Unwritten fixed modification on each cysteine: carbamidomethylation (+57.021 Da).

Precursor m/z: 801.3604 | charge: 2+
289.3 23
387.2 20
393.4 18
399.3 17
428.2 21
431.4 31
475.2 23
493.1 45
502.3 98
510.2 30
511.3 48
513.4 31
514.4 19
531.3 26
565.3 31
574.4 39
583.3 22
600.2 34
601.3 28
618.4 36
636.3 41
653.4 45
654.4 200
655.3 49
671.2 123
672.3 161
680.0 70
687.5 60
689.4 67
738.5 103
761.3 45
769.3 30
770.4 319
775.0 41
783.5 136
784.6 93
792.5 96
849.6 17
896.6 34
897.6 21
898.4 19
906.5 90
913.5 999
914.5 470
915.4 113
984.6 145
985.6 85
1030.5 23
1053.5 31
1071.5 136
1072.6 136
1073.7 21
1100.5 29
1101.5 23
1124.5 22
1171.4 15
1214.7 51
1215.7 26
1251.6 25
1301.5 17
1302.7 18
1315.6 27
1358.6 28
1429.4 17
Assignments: 431.4: y3; 502.3: y4; 513.4: b5-H2O; 531.3: b5; 600.2: b6-H2O; 618.4: b6; 671.2: b7-H2O or y13-H2O++; 672.3: b7-NH3; 680.0: y13++; 687.5: y6; 689.4: b7; 769.3: b8-NH3; 792.5: parent-H2O++; 913.5: y8; 914.5: y8 M+1; 915.4: b9; 984.6: y9; 985.6: y9 M+1; 1053.5: y10-H2O; 1071.5: y10; 1100.5: b11; 1101.5: b11 M+1; 1214.7: y11; 1215.7: y11 M+1; 1358.6: y13
Assignment: NEGSE(+14.02)SAPEGQAQQR (0.90)
Modifications: methylation on E5; Chemical formula: C62H100N22O28; Precursor mass error: -0.9 ppm; Share of listed intensity explained: 61%; Backbone bonds with an ion: 8 of 14; Protein match: Y-box-binding protein 1 (YBX1, P67809); Observed mass: 1600.706 Da

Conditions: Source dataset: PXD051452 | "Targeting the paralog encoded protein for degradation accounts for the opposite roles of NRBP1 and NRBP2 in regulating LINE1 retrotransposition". The sample analysed here came from Homo sapiens. Sample conditions: strain: MCF-7; material: cells; extract: immunoprecipitate, in-gel trypsin digest. Peptides were generated by digestion with trypsin. The fragment scans are low resolution (about ±0.5 m/z).